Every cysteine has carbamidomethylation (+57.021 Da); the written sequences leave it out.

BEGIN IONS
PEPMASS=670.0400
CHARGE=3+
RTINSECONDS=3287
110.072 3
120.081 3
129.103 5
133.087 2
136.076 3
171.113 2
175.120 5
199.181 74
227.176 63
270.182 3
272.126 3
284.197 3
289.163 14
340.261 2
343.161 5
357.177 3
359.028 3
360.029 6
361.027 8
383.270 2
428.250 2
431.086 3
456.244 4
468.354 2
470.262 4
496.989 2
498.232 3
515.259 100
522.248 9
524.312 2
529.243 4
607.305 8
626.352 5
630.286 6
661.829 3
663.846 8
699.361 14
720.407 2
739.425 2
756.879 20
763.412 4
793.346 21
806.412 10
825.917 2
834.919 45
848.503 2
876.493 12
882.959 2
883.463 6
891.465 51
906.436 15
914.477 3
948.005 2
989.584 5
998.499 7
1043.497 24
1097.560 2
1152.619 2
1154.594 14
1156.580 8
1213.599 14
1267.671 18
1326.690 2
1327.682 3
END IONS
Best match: LLLGVDALGLHIYDPENR, 90%
Calculated mass: 2007.0789 Da
Error: +9.6 ppm
Explained intensity: 81%
From protein: Merlin (NF2, P35240)
Species: Homo sapiens
Measured neutral mass: 2007.098 Da
Stretches of unproven order: P15-E16
Interpreted peaks:
110.07: immonium H
136.08: immonium Y
171.11: internal-LG
175.12: y1
199.18: a2
227.18: b2
270.18: internal-LGV
272.13: internal-GVD
284.20: internal-LLG
289.16: y2
340.26: b3
343.16: internal-GVDA
357.18: internal-DALG
383.27: internal-LLGV
498.23: y4-NH3
515.26: y4
522.25: y8(2+)
529.24: internal-HIYD
607.31: y10(2+)
630.29: y5
663.85: y11(2+)
699.36: y12(2+)
756.88: y13(2+)
793.35: y6
806.41: y14(2+)
825.92: y15-H2O(2+)
834.92: y15(2+)
882.96: y16-NH3(2+)
891.47: y16(2+)
906.44: y7
948.01: y17(2+)
1043.50: y8
1156.58: y9
1213.60: y10
1326.69: y11
1327.68: y11 M+1

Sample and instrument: This one is from Homo sapiens. Peptides were fragmented with HCD.